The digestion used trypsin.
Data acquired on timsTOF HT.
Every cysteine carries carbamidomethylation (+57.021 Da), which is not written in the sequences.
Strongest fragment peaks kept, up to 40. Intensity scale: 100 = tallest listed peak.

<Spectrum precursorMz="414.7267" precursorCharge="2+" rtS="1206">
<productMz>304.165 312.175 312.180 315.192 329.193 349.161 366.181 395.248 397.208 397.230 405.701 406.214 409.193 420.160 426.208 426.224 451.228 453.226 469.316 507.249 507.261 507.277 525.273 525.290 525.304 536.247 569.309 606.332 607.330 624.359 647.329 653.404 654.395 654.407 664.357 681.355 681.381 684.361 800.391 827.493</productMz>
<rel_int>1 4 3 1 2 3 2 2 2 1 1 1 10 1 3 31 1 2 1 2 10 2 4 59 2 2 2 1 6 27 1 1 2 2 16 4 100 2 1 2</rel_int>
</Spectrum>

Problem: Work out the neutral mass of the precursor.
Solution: 827.439 Da. Working: subtract the proton mass 1.00728 from the m/z, then multiply by 2.

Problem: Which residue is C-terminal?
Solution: The residue is arginine (R).

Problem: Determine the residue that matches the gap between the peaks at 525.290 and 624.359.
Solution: The residue matching the gap of 99.069 is valine (V), residue mass 99.068.

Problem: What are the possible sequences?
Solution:
#1 FGVVNHR, probability 0.99

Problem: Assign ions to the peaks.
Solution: 304.165 -> b3, 312.180 -> y2, 406.214 -> parent-NH3++, 409.193 -> y3-NH3, 426.224 -> y3, 507.277 -> y4-H2O, 525.290 -> y4, 607.330 -> y5-NH3, 624.359 -> y5, 664.357 -> y6-NH3, 681.381 -> y6

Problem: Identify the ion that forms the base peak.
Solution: Assignment for m/z 681.381: y6, i.e. the last 6 residues (GVVNHR), charge 1+.